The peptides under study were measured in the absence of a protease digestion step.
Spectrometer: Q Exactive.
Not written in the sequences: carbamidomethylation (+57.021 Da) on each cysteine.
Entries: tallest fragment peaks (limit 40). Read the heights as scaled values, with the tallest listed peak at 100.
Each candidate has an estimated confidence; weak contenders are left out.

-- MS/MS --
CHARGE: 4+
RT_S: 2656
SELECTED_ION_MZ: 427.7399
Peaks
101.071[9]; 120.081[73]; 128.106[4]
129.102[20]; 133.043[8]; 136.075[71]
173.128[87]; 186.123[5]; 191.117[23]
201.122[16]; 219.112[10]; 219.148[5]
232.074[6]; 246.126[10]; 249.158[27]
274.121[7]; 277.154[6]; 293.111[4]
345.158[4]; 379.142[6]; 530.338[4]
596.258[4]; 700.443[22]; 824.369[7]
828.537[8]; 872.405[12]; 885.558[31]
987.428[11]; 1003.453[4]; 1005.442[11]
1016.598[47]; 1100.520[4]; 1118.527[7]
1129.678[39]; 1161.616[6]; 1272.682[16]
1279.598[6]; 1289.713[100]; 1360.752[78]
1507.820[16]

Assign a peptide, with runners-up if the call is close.
TVFACLMGKGLNRIK
Estimated probability: 99%

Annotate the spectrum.
120.081,imm. F
129.102,y1-H2O
133.043,imm. C(cam)
173.128,a2
186.123,internal GK
191.117,internal FA-CO
201.122,b2
219.112,internal FA
232.074,internal AC
246.126,internal CL-CO
274.121,internal CL
345.158,internal ACL
379.142,internal FAC
530.338,y4
700.443,y6
828.537,y7
885.558,y8
1016.598,y9
1129.678,y10
1272.682,y11-NH3
1289.713,y11
1360.752,y12
1507.820,y13

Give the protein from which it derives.
Plastin-1 (PLS1, Q14651), residues 615 to 629.

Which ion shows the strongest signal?
m/z 1289.713 is due to y11, that is, the last 11 residues (CLMGKGLNRIK), charge 1+.

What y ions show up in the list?
y4, y6, y7, y8, y9, y10, y11, y12 and y13.

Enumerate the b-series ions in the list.
b2.